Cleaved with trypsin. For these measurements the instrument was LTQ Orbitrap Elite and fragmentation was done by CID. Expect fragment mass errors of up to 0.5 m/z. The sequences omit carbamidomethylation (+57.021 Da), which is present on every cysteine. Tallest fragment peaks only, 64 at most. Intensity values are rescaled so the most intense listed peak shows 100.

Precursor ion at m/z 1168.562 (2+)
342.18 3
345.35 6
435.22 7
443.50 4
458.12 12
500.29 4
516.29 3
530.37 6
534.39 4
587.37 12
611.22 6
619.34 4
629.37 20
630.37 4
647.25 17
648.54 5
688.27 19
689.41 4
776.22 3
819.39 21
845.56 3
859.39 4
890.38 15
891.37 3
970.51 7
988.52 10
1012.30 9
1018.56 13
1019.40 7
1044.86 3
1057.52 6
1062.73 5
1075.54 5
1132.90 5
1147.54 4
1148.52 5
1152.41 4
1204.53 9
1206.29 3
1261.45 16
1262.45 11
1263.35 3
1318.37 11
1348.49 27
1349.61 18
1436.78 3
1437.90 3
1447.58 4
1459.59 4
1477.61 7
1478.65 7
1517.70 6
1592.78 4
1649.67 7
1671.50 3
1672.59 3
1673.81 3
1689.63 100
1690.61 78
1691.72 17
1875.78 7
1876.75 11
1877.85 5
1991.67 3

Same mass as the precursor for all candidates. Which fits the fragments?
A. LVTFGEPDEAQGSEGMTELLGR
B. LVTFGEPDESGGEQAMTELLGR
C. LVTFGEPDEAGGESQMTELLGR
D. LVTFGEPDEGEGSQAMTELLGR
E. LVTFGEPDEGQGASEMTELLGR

LVTFGEPDESGGEQAMTELLGR, listed as B. b and y ions matched to peaks: 18 for A, 26 for B, 19 for C, 21 for D and 18 for E.

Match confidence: very strong, 99%
Ions assigned:
345.35: y3
458.12: y4
500.29: b5-H2O
587.37: y5
619.34: a6
629.37: b6-H2O
630.37: b6-H2O M+1
647.25: b6
688.27: y6
689.41: y6 M+1
819.39: y7
845.56: y16++
859.39: b8
890.38: y8
891.37: y8 M+1
970.51: b9-H2O
988.52: b9
1012.30: y19++
1018.56: y9
1019.40: y9 M+1
1057.52: b10-H2O
1075.54: b10
1147.54: y10
1204.53: y11
1261.45: y12
1262.45: y12 M+1
1318.37: b13
1348.49: y13
1349.61: y13 M+1
1459.59: y14-H2O
1477.61: y14
1478.65: y14 M+1
1517.70: b15
1592.78: y15
1689.63: y16
1690.61: y16 M+1
1875.78: y18
1991.67: b19